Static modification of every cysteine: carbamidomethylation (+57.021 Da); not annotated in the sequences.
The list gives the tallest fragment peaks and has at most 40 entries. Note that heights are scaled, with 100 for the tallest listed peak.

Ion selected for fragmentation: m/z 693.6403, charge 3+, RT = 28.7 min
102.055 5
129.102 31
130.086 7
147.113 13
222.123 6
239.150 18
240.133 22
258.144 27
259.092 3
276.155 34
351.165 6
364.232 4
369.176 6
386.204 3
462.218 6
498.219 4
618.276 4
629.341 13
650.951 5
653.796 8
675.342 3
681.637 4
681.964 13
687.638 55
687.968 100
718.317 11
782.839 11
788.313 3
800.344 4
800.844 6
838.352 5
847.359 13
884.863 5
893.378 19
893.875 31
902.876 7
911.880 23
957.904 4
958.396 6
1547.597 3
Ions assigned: 147.113 -> y1, 276.155 -> y2, 462.218 -> y4, 618.276 -> y11++, 653.796 -> y12++, 718.317 -> y13++, 782.839 -> y14++, 847.359 -> y15++, 911.880 -> y16++, 650.951 -> y17+++, 386.204 -> b3, 129.102 -> y1-H2O, 130.086 -> y1-NH3, 258.144 -> y2-H2O, 838.352 -> y15-H2O++, 902.876 -> y16-H2O++, 239.150 -> b2-H2O, 240.133 -> b2-NH3, 369.176 -> b3-NH3, 498.219 -> b4-NH3, 800.344 -> b14-H2O++, 800.844 -> b14-NH3++, 893.378 -> b16-H2O++, 893.875 -> b16-NH3++, 957.904 -> b17-H2O++, 958.396 -> b17-NH3++, 687.638 -> p-H2O+++, 687.968 -> p-NH3+++, 259.092 -> int EE, 102.055 -> imm E
Top candidate: QKEEEEATASERNDADEK
Confidence: very high, 99%
Modified residues: none; Theoretical neutral mass: 2077.9036 Da; Error: -2.2 ppm; Intensity explained: 89%; Source protein: G patch domain-containing protein 4 (GPATCH4, Q5T3I0); Location: 211-228; Taxon: Homo sapiens; Precursor neutral mass: 2077.899 Da; Order taken from the database: T8-D14, A15-D16

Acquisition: The sample analysed here came from Homo sapiens. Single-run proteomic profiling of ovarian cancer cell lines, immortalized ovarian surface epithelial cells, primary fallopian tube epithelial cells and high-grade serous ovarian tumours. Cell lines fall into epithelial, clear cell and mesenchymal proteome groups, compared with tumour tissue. The enzyme used for digestion was trypsin. Fragmentation type: HCD.